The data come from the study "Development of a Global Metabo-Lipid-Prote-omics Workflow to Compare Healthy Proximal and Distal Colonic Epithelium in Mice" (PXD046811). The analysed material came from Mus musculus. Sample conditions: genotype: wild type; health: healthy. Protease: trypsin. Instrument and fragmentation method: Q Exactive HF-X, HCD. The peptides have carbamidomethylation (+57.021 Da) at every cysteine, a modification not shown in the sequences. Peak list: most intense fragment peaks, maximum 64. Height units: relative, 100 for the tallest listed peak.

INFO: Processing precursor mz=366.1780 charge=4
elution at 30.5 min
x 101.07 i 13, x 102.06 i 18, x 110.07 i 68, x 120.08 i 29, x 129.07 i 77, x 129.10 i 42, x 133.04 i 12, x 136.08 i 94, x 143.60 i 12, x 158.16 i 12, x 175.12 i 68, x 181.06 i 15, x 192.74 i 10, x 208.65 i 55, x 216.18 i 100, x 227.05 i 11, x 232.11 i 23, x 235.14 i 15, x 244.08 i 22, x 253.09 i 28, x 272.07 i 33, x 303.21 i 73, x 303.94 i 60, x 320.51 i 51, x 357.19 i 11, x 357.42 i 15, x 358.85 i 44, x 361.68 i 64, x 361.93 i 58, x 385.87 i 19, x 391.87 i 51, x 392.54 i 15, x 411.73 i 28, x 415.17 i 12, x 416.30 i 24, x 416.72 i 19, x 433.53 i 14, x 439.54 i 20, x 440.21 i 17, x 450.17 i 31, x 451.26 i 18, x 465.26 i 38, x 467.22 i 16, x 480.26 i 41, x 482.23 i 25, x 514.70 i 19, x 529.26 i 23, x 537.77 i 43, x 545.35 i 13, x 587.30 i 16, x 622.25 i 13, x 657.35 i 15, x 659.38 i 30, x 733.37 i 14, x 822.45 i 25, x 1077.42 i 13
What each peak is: Y immonium 136.08, y2 303.21, y1 175.12, H immonium 110.07, p-H2O 4+ 361.68, p-NH3 4+ 361.93, y3 2+ 208.65, y7 3+ 320.51, y9 3+ 391.87, y8 3+ 358.85, y8 2+ 537.77, y7 2+ 480.26, b2-NH3 272.07, b7-H2O 2+ 450.17, y5 659.38, y6 2+ 411.73, internal DH 253.09, y6 822.45, y3 416.30, y8-NH3 2+ 529.26, b8-H2O 2+ 514.70, E immonium 102.06, y9 2+ 587.30, y4 545.35, b5-H2O 622.25, a1 101.07, C(cam) immonium 133.04, internal HYN 415.17, y2-NH3 2+ 143.60
Candidate sequences:
- QCVDHYNEIKR: 99%
Mods: only the fixed ones; Formula: C61H96N20O20S; Calculated monoisotopic mass: 1460.6830 Da; Error: -0.1 ppm; Matched intensity: 61%; Bond coverage: 9 of 10; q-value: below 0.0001; From protein: NADH dehydrogenase [ubiquinone] 1 alpha subcomplex subunit 10, mitochondrial (Ndufa10, Q99LC3); Organism: Mus musculus; Measured neutral mass: 1460.683 Da; Stretches of unproven order: Q1-C2